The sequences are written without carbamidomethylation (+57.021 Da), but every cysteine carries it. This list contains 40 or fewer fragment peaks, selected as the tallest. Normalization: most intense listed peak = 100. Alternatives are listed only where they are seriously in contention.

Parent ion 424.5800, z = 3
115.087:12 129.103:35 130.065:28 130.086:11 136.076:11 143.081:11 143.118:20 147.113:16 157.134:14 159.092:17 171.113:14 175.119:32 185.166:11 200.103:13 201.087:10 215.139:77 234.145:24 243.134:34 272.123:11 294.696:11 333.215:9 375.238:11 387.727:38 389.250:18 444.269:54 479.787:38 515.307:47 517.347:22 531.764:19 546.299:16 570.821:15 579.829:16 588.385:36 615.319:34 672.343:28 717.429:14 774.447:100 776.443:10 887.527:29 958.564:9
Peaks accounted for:
mz,ion
389.250,y3 +KQ[+0.9840]L
517.347,y4 +K
588.385,y5 +A
294.696,y5++
717.429,y6 +E
774.447,y7 +G
387.727,y7++
887.527,y8 +L
444.269,y8++
958.564,y9 +A
479.787,y9++
515.307,y10++ +A
579.829,y11++ +E
243.134,b2 +LE
570.821,b11++
215.139,a2
115.087,int(AA-CO)
143.081,int(AA)
143.118,int(LG-CO)
171.113,int(LG)
201.087,int(EA)
Rank 1: LEAALGEAKKQ[+0.9840]L
Conf.: 99%
Molecular formula: C56H98N14O19 | Precursor error: +3.8 ppm | Share of listed intensity explained: 64% | Taxon: Homo sapiens | Observed mass: 1270.718 Da

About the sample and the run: In terms of species, the sample is from Homo sapiens. Peptides were fragmented with HCD.